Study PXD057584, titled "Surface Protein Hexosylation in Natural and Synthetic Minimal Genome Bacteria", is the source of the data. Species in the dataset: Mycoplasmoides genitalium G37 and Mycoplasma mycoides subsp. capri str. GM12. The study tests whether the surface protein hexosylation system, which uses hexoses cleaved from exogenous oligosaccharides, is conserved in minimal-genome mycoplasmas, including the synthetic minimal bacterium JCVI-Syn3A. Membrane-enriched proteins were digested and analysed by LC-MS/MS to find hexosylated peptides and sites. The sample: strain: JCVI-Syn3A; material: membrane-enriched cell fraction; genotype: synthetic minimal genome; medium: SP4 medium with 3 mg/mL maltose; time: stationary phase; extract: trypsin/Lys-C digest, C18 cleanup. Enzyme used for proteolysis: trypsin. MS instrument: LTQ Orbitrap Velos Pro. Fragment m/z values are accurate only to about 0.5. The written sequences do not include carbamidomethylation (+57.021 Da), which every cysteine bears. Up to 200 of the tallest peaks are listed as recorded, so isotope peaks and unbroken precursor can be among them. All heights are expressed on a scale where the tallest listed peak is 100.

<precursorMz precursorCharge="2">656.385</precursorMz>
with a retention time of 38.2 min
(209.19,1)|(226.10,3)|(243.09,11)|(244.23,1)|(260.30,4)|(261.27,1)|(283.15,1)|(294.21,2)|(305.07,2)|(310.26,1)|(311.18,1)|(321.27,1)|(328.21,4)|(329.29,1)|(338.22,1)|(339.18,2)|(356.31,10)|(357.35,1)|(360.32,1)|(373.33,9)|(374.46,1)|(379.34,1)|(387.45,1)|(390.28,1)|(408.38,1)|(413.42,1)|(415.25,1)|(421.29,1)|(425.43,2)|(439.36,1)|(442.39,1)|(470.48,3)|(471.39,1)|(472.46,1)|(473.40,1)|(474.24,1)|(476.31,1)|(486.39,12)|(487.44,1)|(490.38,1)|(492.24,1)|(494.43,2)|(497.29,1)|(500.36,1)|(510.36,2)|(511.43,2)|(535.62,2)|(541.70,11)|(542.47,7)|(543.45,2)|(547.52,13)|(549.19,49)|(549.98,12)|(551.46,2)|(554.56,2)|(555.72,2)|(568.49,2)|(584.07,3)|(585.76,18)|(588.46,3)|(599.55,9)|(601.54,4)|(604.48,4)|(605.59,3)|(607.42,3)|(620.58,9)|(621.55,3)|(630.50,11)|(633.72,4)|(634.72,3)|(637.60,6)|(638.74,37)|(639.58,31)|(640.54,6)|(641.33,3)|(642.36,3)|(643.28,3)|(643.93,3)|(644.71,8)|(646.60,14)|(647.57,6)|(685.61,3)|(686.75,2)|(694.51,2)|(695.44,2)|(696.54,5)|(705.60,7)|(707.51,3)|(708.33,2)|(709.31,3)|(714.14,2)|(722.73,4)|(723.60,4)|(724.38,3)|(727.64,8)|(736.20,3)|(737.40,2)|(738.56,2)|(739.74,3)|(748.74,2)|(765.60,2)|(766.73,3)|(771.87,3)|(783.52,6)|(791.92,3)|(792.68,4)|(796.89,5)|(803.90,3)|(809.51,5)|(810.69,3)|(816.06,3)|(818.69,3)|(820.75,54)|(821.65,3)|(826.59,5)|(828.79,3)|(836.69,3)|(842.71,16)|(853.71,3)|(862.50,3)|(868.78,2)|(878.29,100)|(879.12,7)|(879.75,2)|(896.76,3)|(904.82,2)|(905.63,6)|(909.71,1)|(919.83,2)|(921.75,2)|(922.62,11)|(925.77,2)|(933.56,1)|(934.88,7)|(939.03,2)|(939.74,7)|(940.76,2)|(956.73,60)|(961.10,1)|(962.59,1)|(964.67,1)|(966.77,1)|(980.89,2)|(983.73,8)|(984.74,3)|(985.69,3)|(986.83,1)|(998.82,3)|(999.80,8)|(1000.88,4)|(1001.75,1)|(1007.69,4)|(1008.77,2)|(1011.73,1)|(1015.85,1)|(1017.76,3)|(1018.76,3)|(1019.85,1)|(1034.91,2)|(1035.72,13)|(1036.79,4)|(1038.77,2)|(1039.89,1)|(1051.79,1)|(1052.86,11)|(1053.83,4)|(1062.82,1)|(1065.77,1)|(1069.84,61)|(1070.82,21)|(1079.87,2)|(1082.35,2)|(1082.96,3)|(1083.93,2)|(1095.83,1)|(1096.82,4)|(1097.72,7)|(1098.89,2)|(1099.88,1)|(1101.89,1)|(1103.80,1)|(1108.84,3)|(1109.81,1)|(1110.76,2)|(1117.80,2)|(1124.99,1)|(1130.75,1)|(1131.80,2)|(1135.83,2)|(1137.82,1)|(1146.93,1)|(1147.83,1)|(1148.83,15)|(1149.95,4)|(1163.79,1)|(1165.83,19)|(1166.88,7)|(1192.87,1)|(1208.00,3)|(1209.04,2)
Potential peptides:
* NQLNDQILLIK (prob. 0.99)
Modifications: none | Molecular formula: C58H102N16O18 | Bond coverage: 9 of 10 | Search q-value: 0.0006 | Protein match: UvrABC system protein C (uvrC, Q6MTU8) | Residues: 527-537
Peak labels:
260.30: y2
373.33: y3
486.39: y4
599.55: y5
727.64: y6
842.71: y7
956.73: y8
1069.84: y9
356.31: b3
826.59: b7
1165.83: b10
809.51: b7-NH3
922.62: b8-NH3
1035.72: b9-NH3
1148.83: b10-NH3
1052.86: b9 or y9-NH3
357.35: b3 M+1
374.46: y3 M+1
487.44: y4 M+1
810.69: b7-NH3 M+1
1036.79: b9-NH3 M+1
1070.82: y9 M+1
1149.95: b10-NH3 M+1
1166.88: b10 M+1